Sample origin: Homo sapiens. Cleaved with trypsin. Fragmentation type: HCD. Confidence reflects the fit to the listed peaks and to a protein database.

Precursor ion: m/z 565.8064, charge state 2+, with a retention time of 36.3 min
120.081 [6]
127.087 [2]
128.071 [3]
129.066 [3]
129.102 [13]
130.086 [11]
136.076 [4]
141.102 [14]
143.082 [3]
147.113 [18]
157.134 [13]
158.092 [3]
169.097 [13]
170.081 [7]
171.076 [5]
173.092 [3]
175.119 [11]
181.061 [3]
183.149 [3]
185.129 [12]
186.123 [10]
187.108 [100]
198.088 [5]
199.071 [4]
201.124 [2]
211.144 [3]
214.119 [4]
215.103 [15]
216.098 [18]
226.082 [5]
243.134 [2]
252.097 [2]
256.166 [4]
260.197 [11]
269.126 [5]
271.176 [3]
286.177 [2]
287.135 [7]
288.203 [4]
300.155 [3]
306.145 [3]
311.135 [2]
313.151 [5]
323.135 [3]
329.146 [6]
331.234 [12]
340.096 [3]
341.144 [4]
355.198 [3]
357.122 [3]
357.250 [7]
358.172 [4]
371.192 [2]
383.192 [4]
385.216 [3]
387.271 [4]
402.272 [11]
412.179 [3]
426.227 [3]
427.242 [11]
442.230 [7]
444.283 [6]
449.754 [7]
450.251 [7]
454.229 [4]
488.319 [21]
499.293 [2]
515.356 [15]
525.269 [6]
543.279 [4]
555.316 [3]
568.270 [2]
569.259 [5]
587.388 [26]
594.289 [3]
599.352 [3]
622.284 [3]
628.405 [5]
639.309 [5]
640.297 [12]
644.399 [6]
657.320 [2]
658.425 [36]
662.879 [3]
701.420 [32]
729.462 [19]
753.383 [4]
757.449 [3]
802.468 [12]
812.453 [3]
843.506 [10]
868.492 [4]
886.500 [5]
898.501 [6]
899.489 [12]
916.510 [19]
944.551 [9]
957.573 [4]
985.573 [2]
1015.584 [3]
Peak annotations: 147.113: y1 +K, 260.197: y2 +I, 331.234: y3 +A, 402.272: y4 +A, 515.356: y5 +L, 644.399: y6 +E, 701.420: y7 +G, 802.468: y8 +T, 916.510: y9 +N, 1015.584: y10 +V, 215.103: b2 +N(+0.98)V, 329.146: b3 +N, 129.102: y1-H2O, 130.086: y1-NH3, 898.501: y9-H2O, 899.489: y9-NH3, 449.754: y9-H2O^2, 499.293: y10-H2O^2, 311.135: b3-H2O, 412.179: b4-H2O, 187.108: a2, 256.166: internal LAA, 300.155: internal GEL, 371.192: internal GELA, 450.251: y9-H2O^2 M+1
Interpretation: N(+0.98)VNTGELAAIK, 0.99
Molecular formula: C48H83N13O18; Theoretical neutral mass: 1129.5979 Da; Matched intensity: 42%; Cleavages seen: 10 of 10; Source protein: Mitogen-activated protein kinase kinase kinase kinase 3 (MAP4K3, Q8IVH8); Location: 35-45; Residues the ladder does not order: none